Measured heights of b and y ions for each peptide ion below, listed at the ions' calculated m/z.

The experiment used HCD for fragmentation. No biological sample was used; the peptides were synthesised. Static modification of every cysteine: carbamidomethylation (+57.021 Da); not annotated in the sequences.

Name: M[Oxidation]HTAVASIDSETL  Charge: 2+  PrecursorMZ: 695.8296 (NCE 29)
132.10 140 y(1)
233.15 999 y(2)
285.10 270 b(2)
357.67 50 b(7)++
362.19 30 y(3)
386.15 120 b(3)
414.21 70 b(8)++
449.22 20 y(4)
457.19 160 b(4)
471.72 200 b(9)++
515.24 170 b(10)++
556.25 460 b(5)
564.25 20 y(5)
579.76 40 b(11)++
627.29 410 b(6)
630.28 130 b(12)++
677.34 20 y(6)
714.32 330 b(7)
764.37 10 y(7)
827.41 140 b(8)
942.43 290 b(9)
1029.47 110 b(10)
1158.51 230 b(11)
1259.56 10 b(12)

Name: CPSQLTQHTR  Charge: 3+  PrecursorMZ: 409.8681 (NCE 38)
175.12 699 y(1)
207.12 180 y(3)++
258.09 120 b(2)
276.17 689 y(2)
321.67 160 y(5)++
345.12 210 b(3)
378.21 50 y(6)++
413.23 929 y(3)
442.24 20 y(7)++
473.18 210 b(4)
485.76 80 y(8)++
541.28 729 y(4)
586.27 20 b(5)
642.33 999 y(5)
755.42 629 y(6)
883.47 150 y(7)
970.51 280 y(8)

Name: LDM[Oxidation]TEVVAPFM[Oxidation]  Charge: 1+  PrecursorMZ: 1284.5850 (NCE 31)
166.05 120 y(1)
313.12 230 y(2)
376.15 110 b(3)
410.17 999 y(3)
477.20 130 b(4)
481.21 639 y(4)
580.28 20 y(5)
606.24 170 b(5)
705.31 200 b(6)
804.38 80 b(7)
875.42 40 b(8)

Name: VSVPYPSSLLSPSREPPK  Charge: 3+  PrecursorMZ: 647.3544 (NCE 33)
147.11 20 y(1)
187.11 170 b(2)
244.17 60 y(2)
341.22 220 y(3)
405.73 30 y(7)++
605.84 40 y(11)++
649.36 60 y(12)++
697.89 999 y(13)++
713.39 20 y(6)
779.42 140 y(14)++
810.45 270 y(7)
827.94 360 y(15)++
877.48 30 y(16)++
897.48 320 y(8)
1010.56 190 y(9)
1123.65 60 y(10)
1210.68 40 y(11)
1297.71 60 y(12)
1314.69 40 b(13)
1394.76 180 y(13)

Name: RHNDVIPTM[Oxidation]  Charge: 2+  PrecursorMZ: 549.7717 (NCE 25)
166.05 200 y(1)
267.10 60 y(2)
364.15 769 y(3)
368.20 20 b(6)++
416.72 20 b(7)++
467.25 10 b(8)++
477.24 40 y(4)
523.24 30 b(4)
622.31 90 b(5)
735.39 999 b(6)
933.49 90 b(8)

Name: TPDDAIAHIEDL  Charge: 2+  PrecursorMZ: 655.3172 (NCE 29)
132.10 220 y(1)
199.11 320 b(2)
247.13 300 y(2)
314.13 160 b(3)
376.17 110 y(3)
411.19 509 b(8)++
429.16 180 b(4)
467.74 190 b(9)++
489.26 90 y(4)
500.20 170 b(5)
532.26 460 b(10)++
589.77 639 b(11)++
604.79 999 y(11)++
613.28 90 b(6)
626.31 270 y(5)
684.32 130 b(7)
697.35 310 y(6)
810.44 170 y(7)
821.38 280 b(8)
881.47 150 y(8)
934.46 130 b(9)
996.50 160 y(9)
1063.51 80 b(10)
1111.53 350 y(10)
1178.53 60 b(11)
1208.58 90 y(11)

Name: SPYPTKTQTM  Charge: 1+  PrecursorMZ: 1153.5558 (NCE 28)
185.09 30 b(2)
348.16 50 b(3)
379.16 20 y(3)
445.21 50 b(4)
546.26 60 b(5)
608.31 240 y(5)
674.35 340 b(6)
709.35 20 y(6)
775.40 210 b(7)
806.41 999 y(7)
903.46 250 b(8)
969.47 270 y(8)
1004.50 200 b(9)
1066.52 50 y(9)

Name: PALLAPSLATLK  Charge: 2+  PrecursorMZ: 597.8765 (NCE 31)
147.11 30 y(1)
169.10 769 b(2)
260.20 10 y(2)
282.18 769 b(3)
361.24 80 y(3)
365.23 20 y(7)++
395.27 230 b(4)
400.75 10 y(8)++
432.28 50 y(4)
466.30 170 b(5)
545.37 30 y(5)
632.40 20 y(6)
729.45 999 y(7)
800.49 799 y(8)
913.57 490 y(9)
1026.66 460 y(10)
1097.69 220 y(11)

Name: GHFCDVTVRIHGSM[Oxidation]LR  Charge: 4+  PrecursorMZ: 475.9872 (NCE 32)
175.12 200 y(1)
195.09 929 b(2)
288.20 60 y(2)
309.11 50 b(5)++
342.16 230 b(3)
358.68 30 y(6)++
395.89 80 y(10)+++
409.17 30 b(7)++
428.91 120 y(11)+++
435.24 70 y(3)
441.55 40 b(11)+++
493.27 100 y(8)++
502.19 90 b(4)
520.60 60 y(13)+++
522.27 40 y(4)
536.75 190 b(9)++
542.81 250 y(9)++
569.62 80 y(14)+++
579.29 240 y(5)
593.33 999 y(10)++
617.21 509 b(5)
642.86 200 y(11)++
700.38 370 y(12)++
780.39 240 y(13)++